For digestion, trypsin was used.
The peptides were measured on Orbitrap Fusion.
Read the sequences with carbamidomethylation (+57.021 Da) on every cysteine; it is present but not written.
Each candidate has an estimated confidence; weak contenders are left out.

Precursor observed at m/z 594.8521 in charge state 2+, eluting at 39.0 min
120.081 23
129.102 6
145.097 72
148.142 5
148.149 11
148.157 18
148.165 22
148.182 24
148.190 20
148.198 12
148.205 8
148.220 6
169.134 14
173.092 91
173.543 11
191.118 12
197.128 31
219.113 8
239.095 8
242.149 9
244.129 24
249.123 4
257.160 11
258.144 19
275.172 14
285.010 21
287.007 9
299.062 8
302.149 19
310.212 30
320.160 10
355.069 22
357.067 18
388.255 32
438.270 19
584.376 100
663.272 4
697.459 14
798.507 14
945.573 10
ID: TAAFTIPVIQK (almost certain)
Molecular formula: C56H93N13O15
Monoisotopic mass: 1187.6914 Da
Mass error: -1.5 ppm
Matched intensity: 72%
Bond coverage: 7 of 10
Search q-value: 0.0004
Peak assignments:
Imm-F 120.081
y1-H2O 129.102
a2 145.097
int PV-CO 169.134
b2 173.092
int AF-CO 191.118
int PV 197.128
int AF 219.113
int IQ 242.149
b3 244.129
int FT 249.123
y2-H2O 257.160
y2-NH3 258.144
y2 275.172
int AFT-H2O 302.149
int IPV 310.212
int AFT 320.160
y3 388.255
int PVIQ 438.270
y5 584.376
y6 697.459
y7 798.507
y8 945.573